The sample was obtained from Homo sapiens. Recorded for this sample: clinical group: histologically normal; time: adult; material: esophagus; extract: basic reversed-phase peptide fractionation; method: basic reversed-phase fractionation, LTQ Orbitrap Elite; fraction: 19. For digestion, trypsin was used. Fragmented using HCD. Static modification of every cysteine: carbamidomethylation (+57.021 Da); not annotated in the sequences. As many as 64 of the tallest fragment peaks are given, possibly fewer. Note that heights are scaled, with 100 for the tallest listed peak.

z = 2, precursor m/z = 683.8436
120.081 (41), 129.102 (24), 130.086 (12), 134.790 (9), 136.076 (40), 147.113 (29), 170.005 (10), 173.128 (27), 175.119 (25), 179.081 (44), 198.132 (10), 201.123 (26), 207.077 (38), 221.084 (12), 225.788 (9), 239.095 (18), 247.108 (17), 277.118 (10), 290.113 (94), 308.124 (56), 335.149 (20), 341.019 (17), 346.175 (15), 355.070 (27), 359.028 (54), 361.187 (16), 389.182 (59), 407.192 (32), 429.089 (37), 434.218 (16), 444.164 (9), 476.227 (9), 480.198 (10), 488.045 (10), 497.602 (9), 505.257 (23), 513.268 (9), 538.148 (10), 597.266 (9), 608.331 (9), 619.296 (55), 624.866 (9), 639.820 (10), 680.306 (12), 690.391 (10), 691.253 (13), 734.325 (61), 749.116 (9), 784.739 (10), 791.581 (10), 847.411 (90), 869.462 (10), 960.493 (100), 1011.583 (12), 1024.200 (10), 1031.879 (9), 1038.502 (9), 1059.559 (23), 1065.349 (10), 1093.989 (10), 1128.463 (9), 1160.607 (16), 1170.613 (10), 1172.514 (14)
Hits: {"[Carbamyl]-YTVILDNAVCR": "99%"}
Calculated monoisotopic mass: 1365.6711 Da
Error: +1.1 ppm
Share of listed intensity explained: 57%
Bonds covered: 10 of 10
Species: Homo sapiens
Precursor neutral mass: 1365.673 Da
Residues the ladder does not order: none
Fragment ions:
120.081 41 unassigned
129.102 24 unassigned
130.086 12 unassigned
134.790 9 unassigned
136.076 40 Y immonium
147.113 29 unassigned
170.005 10 unassigned
173.128 27 int. TV-CO
175.119 25 y1
179.081 44 a1
198.132 10 unassigned
201.123 26 int. TV
207.077 38 b1
221.084 12 unassigned
225.788 9 unassigned
239.095 18 unassigned
247.108 17 unassigned
277.118 10 unassigned
290.113 94 b2-H2O
308.124 56 b2
335.149 20 y2
341.019 17 unassigned
346.175 15 unassigned
355.070 27 unassigned
359.028 54 unassigned
361.187 16 unassigned
389.182 59 b3-H2O
407.192 32 b3
429.089 37 unassigned
434.218 16 y3
444.164 9 unassigned
476.227 9 unassigned
480.198 10 unassigned
488.045 10 unassigned
497.602 9 unassigned
505.257 23 y4
513.268 9 unassigned
538.148 10 unassigned
597.266 9 unassigned
608.331 9 unassigned
619.296 55 y5
624.866 9 unassigned
639.820 10 unassigned
680.306 12 unassigned
690.391 10 unassigned
691.253 13 unassigned
734.325 61 y6
749.116 9 unassigned
784.739 10 unassigned
791.581 10 unassigned
847.411 90 y7
869.462 10 unassigned
960.493 100 y8
1011.583 12 unassigned
1024.200 10 unassigned
1031.879 9 unassigned
1038.502 9 unassigned
1059.559 23 y9
1065.349 10 unassigned
1093.989 10 unassigned
1128.463 9 unassigned
1160.607 16 y10
1170.613 10 unassigned
1172.514 14 unassigned